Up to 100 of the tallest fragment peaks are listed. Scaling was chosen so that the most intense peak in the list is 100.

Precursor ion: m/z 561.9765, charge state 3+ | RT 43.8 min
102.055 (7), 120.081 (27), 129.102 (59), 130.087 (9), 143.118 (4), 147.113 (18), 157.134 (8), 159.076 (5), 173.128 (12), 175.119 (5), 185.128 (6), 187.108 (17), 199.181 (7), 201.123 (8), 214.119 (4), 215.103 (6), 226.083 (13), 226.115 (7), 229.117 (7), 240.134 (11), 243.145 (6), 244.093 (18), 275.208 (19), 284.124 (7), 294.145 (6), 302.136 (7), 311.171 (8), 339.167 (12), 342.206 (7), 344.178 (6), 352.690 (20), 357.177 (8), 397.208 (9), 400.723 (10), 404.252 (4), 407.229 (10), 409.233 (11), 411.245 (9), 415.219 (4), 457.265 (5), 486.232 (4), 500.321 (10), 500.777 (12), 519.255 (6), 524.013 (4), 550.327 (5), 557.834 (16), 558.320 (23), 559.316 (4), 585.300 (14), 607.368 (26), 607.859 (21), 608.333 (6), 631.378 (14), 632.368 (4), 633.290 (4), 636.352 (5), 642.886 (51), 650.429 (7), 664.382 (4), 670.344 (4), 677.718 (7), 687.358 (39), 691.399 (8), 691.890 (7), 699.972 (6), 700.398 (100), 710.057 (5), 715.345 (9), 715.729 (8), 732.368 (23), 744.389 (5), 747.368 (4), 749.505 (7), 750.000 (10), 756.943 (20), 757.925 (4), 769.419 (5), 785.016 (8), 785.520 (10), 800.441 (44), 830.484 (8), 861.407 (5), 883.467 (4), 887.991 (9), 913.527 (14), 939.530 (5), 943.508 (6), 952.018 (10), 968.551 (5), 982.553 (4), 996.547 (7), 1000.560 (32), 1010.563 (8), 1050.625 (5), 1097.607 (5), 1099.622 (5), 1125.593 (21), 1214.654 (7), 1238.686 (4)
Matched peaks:
175.12	y1 +R
411.25	y3 +HV
558.32	y4 +F
687.36	y5 +E
344.18	y5 2+
800.44	y6 +L
400.72	y6 2+
913.53	y7 +L
457.27	y7 2+
1000.56	y8 +S
500.78	y8 2+
1099.62	y9 +V
1214.65	y10 +D
664.38	y11 2+ +I
244.09	b2 +EN
357.18	b3 +L
982.55	y8-H2O
769.42	y13-NH3 2+
226.08	b2-H2O
339.17	b3-H2O
102.06	a1
284.12	internal-DVS-H2O
302.14	internal-DVS
415.22	internal-IDVS
120.08	imm. F
Best match: ENLIDVSLLEFHVR [very strong]
PTMs: none; Molecular formula: C76H122N20O23; Calculated monoisotopic mass: 1682.8992 Da; Matched intensity: 28%; Bond coverage: 11 of 13; From protein: Glutamine--tRNA ligase (Celly_1323, F0RHA9); Position in protein: 321-334; Organism: Cellulophaga lytica

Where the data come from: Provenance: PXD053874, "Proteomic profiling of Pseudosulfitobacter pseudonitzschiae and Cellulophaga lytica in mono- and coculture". The study covers Cellulophaga lytica and Pseudosulfitobacter pseudonitzschiae. Sample details: material: cells from agar colonies; medium: RMAR agar (1.2% agar). The protease here was trypsin. The instrument in this experiment was Orbitrap Exploris 480; ions were fragmented by HCD.